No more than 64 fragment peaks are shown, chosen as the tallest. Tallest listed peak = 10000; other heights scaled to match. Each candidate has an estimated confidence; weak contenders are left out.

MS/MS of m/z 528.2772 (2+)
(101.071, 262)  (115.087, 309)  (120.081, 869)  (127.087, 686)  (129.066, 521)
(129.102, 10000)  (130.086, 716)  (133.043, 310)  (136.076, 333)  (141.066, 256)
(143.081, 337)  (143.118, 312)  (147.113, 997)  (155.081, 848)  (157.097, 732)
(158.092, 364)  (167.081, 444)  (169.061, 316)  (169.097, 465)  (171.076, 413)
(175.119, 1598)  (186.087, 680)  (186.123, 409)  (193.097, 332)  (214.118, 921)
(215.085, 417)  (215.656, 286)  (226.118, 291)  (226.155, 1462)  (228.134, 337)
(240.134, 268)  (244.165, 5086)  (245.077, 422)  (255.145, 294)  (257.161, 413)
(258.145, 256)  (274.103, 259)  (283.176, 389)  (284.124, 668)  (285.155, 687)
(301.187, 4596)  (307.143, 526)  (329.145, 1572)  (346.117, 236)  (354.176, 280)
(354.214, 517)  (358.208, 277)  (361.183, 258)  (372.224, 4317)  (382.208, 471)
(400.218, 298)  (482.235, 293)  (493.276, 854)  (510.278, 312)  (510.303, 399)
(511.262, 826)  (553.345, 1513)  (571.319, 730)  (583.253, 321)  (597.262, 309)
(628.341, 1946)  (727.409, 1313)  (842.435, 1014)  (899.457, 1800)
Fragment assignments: y(1) (175.119), y(3) (361.183), y(5) (571.319), y(6) (628.341), y(7) (727.409), y(8) (842.435), y(9) (899.457), b(1) (157.097), b(2) (214.118), b(3) (329.145), y(1)-NH3 (158.092), a(1) (129.102), a(2) (186.123)
Leading candidate: [+57.0215]-VGDVGPLGER (confidence 85%); else another sequence or form (confidence 15%)
Modified residues: carbamidomethylation on the N-terminus | Precursor error: -0.8 ppm | Bonds covered: 7 of 9 | From protein: Collagen type V alpha 3 chain (Col5a3, Q9JLI2) | Location: 924-933 | Measured neutral mass: 1054.540 Da

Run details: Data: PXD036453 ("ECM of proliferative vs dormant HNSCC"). The study covers Homo sapiens and Mus musculus. Experimental condition: strain: HEp3; material: tumor xenograft; health: head and neck squamous cell carcinoma; tumor state: proliferative; extract: decellularized ECM-enriched insoluble fraction. The proteins had been digested by trypsin. The measurements were made on LTQ Orbitrap Velos.